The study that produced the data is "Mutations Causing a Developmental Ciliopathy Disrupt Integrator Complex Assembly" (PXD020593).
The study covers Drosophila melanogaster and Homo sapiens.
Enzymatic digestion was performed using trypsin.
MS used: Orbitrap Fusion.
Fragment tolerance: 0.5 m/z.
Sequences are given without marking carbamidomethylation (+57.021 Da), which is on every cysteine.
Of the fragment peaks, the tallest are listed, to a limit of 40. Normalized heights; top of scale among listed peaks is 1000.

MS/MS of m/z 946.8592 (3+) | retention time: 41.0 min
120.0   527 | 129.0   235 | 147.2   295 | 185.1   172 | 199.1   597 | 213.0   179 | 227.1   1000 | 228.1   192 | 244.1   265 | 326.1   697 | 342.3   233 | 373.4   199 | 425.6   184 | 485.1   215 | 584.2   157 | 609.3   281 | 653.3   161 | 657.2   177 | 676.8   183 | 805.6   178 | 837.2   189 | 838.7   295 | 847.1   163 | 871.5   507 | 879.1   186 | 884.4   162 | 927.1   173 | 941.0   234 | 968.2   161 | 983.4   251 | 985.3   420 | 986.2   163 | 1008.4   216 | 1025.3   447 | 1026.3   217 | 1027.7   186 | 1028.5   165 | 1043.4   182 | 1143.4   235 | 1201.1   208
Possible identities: {"ILVLDEADKLLSLDFQGMLDHVILK": "fairly high, 90%"}
Mods: none | Precursor error: -1.9 ppm | Bonds covered: 11 of 24 | Taxon: Drosophila melanogaster | Order not fixed by the main ion series: L4-D5, K9-Q16, L19-D20, H21-L24
Peak labels:
120.0   527 [immonium F] | 129.0   235 [y1-H2O] | 147.2   295 [y1] | 185.1   172 [?] | 199.1   597 [a2] | 213.0   179 [?] | 227.1   1000 [b2] | 228.1   192 [?] | 244.1   265 [?] | 326.1   697 [b3] | 342.3   233 [b6²⁺] | 373.4   199 [?] | 425.6   184 [?] | 485.1   215 [?] | 584.2   157 [?] | 609.3   281 [y5] | 653.3   161 [?] | 657.2   177 [?] | 676.8   183 [?] | 805.6   178 [?] | 837.2   189 [y7] | 838.7   295 [y22³⁺] | 847.1   163 [?] | 871.5   507 [y23³⁺] | 879.1   186 [?] | 884.4   162 [?] | 927.1   173 [b17-H2O²⁺] | 941.0   234 [precursor-H2O³⁺] | 968.2   161 [y8] | 983.4   251 [?] | 985.3   420 [y17²⁺] | 986.2   163 [?] | 1008.4   216 [y9-NH3] | 1025.3   447 [y9] | 1026.3   217 [y9 M+1] | 1027.7   186 [?] | 1028.5   165 [?] | 1043.4   182 [y18²⁺] | 1143.4   235 [y20²⁺] | 1201.1   208 [?]